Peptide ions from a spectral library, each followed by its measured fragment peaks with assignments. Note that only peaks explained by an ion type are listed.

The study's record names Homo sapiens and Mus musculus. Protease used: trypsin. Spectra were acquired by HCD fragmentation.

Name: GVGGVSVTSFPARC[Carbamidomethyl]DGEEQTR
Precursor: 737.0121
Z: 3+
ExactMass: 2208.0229
ions:
  129.102: 37  # a(2)
  157.097: 10  # b(2)
  169.098: 3  # PA internal
  175.119: 4  # y(1)
  214.118: 6  # b(3)
  243.145: 3  # a(4)
  271.140: 13  # b(4)
  313.187: 4  # VGGV internal
  342.213: 12  # a(5)
  370.209: 4  # b(5)
  533.270: 3  # y(4)
  659.792: 8  # y(11)^2
  719.339: 11  # y(6)
  731.014: 7  # precursor-18^3
  733.328: 7  # y(12)^2
  776.844: 20  # y(13)^2
  827.367: 56  # y(14)^2
  876.903: 24  # y(15)^2
  911.414: 5  # y(16)-18^2
  920.418: 100  # y(16)^2
  969.955: 11  # y(17)^2
  998.460: 10  # y(18)^2
  1026.976: 53  # y(19)^2
  1301.547: 4  # y(11)-17
Posterior probability: 99%